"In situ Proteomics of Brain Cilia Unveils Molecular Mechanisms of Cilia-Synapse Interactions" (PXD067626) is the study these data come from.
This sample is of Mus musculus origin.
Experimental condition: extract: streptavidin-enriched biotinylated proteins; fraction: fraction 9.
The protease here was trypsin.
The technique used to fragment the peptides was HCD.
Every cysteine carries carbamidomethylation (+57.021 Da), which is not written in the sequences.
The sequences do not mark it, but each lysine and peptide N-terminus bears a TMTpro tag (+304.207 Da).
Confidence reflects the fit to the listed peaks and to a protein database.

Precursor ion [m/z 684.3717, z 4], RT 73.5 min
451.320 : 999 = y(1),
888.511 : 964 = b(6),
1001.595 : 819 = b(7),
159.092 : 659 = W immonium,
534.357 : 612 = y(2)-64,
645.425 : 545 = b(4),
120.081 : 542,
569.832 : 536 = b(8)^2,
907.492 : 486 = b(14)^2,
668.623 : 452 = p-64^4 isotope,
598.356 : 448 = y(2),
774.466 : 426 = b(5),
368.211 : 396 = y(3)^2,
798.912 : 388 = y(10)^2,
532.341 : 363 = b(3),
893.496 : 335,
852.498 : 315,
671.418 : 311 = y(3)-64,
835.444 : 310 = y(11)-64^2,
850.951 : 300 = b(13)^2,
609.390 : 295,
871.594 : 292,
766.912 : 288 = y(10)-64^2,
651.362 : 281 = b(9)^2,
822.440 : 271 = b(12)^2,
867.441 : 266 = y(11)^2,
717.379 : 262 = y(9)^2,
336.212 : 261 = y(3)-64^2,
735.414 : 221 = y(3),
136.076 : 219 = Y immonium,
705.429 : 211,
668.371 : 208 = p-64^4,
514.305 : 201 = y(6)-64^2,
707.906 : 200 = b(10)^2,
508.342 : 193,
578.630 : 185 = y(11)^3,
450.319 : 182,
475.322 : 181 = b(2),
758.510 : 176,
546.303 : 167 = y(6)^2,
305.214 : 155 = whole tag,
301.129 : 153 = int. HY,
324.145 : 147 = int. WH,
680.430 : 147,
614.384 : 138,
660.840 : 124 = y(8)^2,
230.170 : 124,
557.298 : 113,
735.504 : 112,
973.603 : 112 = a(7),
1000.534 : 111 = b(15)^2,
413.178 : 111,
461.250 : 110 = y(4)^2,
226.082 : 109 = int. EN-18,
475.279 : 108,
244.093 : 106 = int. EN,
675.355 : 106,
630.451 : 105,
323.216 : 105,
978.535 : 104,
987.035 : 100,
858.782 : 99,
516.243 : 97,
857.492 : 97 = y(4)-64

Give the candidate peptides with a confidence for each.
1) GIGIENIHYLNDGLWHM[Oxidation]K 99%

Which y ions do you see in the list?
y1, y2, y3, y4, y6, y8, y9, y10 and y11.

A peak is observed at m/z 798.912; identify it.
The identity of the m/z 798.912 peak is y(10)^2: the last 10 residues (YLNDGLWHMK), charge 2+.

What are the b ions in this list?
b2, b3, b4, b5, b6, b7, b8, b9, b10, b12, b13, b14 and b15.